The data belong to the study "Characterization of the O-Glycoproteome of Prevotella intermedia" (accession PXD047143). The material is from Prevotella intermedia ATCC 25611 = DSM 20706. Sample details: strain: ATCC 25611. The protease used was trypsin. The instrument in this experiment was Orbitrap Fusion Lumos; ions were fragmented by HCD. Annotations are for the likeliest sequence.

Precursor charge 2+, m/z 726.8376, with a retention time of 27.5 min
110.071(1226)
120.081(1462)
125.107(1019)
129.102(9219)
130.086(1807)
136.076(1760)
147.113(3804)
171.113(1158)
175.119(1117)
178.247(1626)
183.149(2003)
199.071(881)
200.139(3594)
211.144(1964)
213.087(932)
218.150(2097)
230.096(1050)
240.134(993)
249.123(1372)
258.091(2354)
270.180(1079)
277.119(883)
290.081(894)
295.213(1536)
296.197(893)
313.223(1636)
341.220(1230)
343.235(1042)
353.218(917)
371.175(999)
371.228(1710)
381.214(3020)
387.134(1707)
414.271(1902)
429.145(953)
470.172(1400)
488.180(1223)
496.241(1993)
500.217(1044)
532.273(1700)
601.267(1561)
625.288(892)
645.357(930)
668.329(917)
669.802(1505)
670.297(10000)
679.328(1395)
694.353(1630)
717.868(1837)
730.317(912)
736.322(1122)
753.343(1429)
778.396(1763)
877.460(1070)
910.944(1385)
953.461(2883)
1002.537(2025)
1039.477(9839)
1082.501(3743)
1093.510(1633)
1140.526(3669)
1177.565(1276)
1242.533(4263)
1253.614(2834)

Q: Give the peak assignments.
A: y1+ +K at 147.113; y2+ +A at 218.150; y3+ +Y at 381.214; y4+ +N[+0.9840] at 496.241; y5+ +E at 625.288; y6+ +Q at 753.343; y8+ +TV at 953.461; y9+ +E at 1082.501; y10+ +C[+57.0215] at 1242.533; y11++ +P at 670.297; b2+ +LP at 211.144; b3+ +C[+57.0215] at 371.175; b4+ +E at 500.217; b5+ +T at 601.267; y1-H2O+ at 129.102; y1-NH3+ at 130.086; y2-H2O+ at 200.139; y6-NH3+ at 736.322; a2+ at 183.149; internal PC[+57.0215]E at 387.134; internal PC[+57.0215]ET at 488.180; imm(Y) at 136.076

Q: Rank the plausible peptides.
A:
#1 LPC[+57.0215]ETVQEN[+0.9840]YAK | 99%

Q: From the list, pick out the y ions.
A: y1, y2, y3, y4, y5, y6, y8, y9, y10 and y11.